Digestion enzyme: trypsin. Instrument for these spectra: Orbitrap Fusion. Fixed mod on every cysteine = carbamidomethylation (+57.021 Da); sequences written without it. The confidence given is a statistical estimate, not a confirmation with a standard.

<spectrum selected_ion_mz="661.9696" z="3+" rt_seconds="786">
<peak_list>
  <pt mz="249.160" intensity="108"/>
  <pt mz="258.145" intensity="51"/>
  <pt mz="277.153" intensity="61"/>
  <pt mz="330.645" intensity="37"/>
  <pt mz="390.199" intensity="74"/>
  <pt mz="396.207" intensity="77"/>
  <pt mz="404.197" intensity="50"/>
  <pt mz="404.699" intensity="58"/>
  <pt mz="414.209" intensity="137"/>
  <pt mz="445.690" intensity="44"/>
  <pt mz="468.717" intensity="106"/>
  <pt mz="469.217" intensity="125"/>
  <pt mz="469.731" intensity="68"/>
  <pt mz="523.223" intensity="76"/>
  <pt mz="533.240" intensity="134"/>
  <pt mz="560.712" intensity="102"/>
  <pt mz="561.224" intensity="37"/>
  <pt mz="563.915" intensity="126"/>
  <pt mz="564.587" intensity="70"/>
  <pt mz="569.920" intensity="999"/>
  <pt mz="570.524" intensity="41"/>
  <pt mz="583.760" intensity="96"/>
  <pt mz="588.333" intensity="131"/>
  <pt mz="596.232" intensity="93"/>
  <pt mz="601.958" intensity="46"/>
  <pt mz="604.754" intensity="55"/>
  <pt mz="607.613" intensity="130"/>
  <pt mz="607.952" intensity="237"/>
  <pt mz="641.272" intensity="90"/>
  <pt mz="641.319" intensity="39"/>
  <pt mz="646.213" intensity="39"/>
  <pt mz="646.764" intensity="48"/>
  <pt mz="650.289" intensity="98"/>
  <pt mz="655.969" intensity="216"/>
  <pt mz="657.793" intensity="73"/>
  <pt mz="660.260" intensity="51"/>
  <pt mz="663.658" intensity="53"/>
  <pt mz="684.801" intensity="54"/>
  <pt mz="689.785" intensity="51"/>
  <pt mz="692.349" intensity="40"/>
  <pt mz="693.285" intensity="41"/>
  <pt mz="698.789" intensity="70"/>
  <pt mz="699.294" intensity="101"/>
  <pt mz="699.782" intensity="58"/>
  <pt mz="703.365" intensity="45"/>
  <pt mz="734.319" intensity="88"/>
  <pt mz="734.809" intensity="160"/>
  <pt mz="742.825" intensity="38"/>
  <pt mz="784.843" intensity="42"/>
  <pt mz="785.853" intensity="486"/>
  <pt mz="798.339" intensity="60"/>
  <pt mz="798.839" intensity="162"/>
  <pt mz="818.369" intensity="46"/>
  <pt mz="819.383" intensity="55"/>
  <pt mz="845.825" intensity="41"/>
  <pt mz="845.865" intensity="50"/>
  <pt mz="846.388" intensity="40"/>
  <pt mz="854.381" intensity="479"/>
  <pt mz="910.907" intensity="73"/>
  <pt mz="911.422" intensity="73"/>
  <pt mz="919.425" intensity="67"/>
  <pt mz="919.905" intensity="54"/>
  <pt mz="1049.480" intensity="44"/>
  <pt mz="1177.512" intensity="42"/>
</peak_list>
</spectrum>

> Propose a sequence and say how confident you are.
1) YLHGQAHEETDDAQIEK (prob. 0.99)

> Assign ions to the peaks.
588.333: y5
703.365: y6 +D
919.425: y8 +TD
1177.512: y10 +EE
657.793: y11²⁺ +H
785.853: y14²⁺ +GQA
854.381: y15²⁺ +H
569.920: y15³⁺
910.907: y16²⁺ +L
607.613: y16³⁺
277.153: b2 +YL
414.209: b3 +H
404.197: b7²⁺
468.717: b8²⁺ +E
533.240: b9²⁺ +E
583.760: b10²⁺ +T
641.272: b11²⁺ +D
698.789: b12²⁺ +D
734.319: b13²⁺ +A
798.339: b14²⁺ +Q
258.145: y2-H2O
684.801: y12-NH3²⁺
396.207: b3-H2O
689.785: b12-H2O²⁺
845.865: b15-H2O²⁺
249.160: a2
655.969: parent-H2O³⁺
469.217: b8²⁺+i
607.952: y16³⁺+i
699.294: b12²⁺+i